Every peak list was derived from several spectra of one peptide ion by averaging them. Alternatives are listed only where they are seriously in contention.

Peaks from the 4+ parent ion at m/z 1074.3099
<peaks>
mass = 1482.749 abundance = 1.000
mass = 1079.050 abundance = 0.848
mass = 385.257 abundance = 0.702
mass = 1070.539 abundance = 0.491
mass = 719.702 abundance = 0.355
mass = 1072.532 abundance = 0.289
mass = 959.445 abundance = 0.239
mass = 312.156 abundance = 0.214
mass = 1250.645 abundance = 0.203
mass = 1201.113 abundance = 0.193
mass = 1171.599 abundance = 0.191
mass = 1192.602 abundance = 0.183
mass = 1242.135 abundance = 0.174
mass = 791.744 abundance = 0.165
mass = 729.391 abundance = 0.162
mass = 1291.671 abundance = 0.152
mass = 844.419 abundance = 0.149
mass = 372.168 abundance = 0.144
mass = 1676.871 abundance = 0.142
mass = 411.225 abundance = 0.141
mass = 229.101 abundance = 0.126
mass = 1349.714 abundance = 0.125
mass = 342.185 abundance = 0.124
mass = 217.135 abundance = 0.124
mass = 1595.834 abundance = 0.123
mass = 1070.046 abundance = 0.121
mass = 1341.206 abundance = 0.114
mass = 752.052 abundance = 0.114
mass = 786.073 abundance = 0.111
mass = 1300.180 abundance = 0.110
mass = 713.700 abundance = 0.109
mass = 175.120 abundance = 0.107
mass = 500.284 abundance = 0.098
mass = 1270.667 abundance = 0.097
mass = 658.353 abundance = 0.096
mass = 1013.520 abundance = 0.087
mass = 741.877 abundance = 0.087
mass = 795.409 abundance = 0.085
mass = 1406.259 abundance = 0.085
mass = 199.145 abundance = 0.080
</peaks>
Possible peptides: {"QGEPLGLGHSILC(cam)ARPAIGDN(deam)PFVVVLPDVVIDDASADPLR": 0.90}
Modifications: carbamidomethylation on C13 and deamidation on N21
Formula: C190H305N51O60S
Calculated monoisotopic mass: 4293.2104 Da
Protein: UTP--glucose-1-phosphate uridylyltransferase (galF, P0AAB6)
Position in protein: 104-144
Organism: Escherichia coli
Peak identities:
ion	m/z
y1	175.120
VV internal	199.145
PDV internal	312.156
y3	385.257
PDVV internal	411.225
y4	500.284
y6	658.353
y7	729.391
y14^2	741.877
b15^2	795.409
y8	844.419
y9	959.445
b20-NH3^2	1013.520
b21-H2O^2	1070.539
y10	1072.532
y11	1171.599
b23-H2O^2	1192.602
b24-H2O^2	1242.135
y12	1270.667
b25-H2O^2	1291.671
b26-H2O^2	1341.206
y14	1482.749
y15	1595.834

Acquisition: Material from Escherichia coli was analysed. The peptide ions were fragmented by HCD.